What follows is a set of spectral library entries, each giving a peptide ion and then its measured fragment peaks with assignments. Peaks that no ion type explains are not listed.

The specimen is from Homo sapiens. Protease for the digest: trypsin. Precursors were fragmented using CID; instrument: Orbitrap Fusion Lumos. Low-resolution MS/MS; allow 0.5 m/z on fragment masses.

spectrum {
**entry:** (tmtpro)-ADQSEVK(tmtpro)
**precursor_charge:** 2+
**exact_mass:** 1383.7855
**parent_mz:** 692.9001
                      m/z    relative abundance (%)                assignment
                   376.19                        22                        b1
                   434.28                        13                     y1-17
                   451.34                        96                        y1
                   452.32                        18                      y1+i
                   491.22                        60                        b2
                   505.32                        14                    y6(2+)
                   550.39                        39                        y2
                   619.40                        18                        b3
                   679.30                        11                        y3
                   684.07                       100                  p-18(2+)
                   766.44                        29                        y4
                   835.43                        44                        b5
                   836.28                         9                      b5+i
                   877.47                        19                     y5-17
                   894.52                        53                        y5
                   895.46                        10                      y5+i
                   934.45                        59                        b6
                   935.50                        18                      b6+i
                  1009.43                        26                        y6
}
How sure: near certain, 99%